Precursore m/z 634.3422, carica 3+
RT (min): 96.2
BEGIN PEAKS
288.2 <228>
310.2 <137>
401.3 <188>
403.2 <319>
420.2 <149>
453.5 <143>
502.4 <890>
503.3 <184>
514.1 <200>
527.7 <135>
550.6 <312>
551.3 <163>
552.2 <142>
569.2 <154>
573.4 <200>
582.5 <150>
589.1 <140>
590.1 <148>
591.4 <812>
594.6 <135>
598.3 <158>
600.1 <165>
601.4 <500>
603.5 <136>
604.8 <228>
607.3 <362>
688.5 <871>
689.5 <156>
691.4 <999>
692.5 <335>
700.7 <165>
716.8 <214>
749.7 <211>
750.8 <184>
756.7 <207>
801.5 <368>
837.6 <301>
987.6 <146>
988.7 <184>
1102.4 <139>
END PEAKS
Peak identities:
288.2  y2 +LR
403.2  y3 +D
502.4  y4 +V
601.4  y5 +V
688.5  y6 +S
801.5  y7 +L
401.3  y7++
716.8  y13++
987.6  b10
550.6  b11++ +I
607.3  b12++ +L
700.7  b14++ +SV
310.2  b3-H2O
691.4  b14-H2O++
503.3  y4 isotope
689.5  y6 isotope
Likeliest peptide: EVVAANQSGMILSVVDLR
Chance of being right: 99%
Alternative assignments: n/a
Modifications: none
Backbone bonds with an ion: 8 of 17
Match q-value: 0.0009
Neutral mass: 1900.005 Da

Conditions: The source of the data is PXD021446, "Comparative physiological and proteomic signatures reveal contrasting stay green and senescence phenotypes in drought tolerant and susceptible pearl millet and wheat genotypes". The study's record names Triticum aestivum and [Pennisetum] glaucum subsp. monodii. Comparative physiological and proteomic study of drought stress responses in drought-tolerant and susceptible genotypes of pearl millet (843-22B, ICTP8203) and wheat (White Fife, TRI 5630). Roots, leaves and seeds were collected from well-watered control and drought-stressed plants with four biological replicates per condition to define stay-green and senescence proteome signatures. SDS/phenol protein extraction, SDS-PAGE pre-fractionation, in-gel trypsin digestion; 1 µg peptides on EASY-Spray C18 50 cm column, 90 min gradient, nESI-MS/MS on LTQ Orbitrap Elite, top-20 CID data-dependent acquisition; NSAF label-free quantification. Experimental condition: extract: total protein, SDS-PAGE pre-fractionated, in-gel tryptic digest. Digestion of the proteins employed trypsin. The measurements used LTQ Orbitrap Elite as the mass spectrometer and CID for fragmentation. Low-resolution MS/MS; allow 0.5 m/z on fragment masses.